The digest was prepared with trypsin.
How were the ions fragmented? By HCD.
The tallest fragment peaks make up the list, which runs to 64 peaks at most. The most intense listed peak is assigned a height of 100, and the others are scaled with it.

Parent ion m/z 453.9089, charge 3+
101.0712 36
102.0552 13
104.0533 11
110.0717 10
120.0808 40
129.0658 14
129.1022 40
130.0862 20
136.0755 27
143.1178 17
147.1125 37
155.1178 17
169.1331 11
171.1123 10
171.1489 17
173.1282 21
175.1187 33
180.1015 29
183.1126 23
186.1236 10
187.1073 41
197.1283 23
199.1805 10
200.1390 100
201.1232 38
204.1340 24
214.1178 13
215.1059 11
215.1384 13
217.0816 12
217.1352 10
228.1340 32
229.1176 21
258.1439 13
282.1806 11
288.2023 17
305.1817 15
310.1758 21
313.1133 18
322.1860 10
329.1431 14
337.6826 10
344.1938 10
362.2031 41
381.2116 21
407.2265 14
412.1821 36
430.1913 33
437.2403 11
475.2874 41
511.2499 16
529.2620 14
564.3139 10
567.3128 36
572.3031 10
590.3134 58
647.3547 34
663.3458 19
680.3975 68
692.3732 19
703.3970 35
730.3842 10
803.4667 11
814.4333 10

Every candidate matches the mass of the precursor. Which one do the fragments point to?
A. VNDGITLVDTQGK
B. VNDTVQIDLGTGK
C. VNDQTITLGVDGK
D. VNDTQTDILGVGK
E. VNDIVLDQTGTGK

Option: B; peptide: VNDTVQIDLGTGK.

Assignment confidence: near certain, 99%
Assigned peaks: 147.1125: y1, 204.1340: y2, 305.1817: y3, 362.2031: y4, 475.2874: y5, 590.3134: y6, 703.3970: y7, 214.1178: b2, 329.1431: b3, 430.1913: b4, 529.2620: b5, 129.1022: y1-18, 130.0862: y1-17, 187.1073: y2-17, 344.1938: y4-18, 572.3031: y6-18, 814.4333: y8-17, 407.2265: y8-18(2+), 412.1821: b4-18, 511.2499: b5-18, 186.1236: a2, 101.0712: imm. Q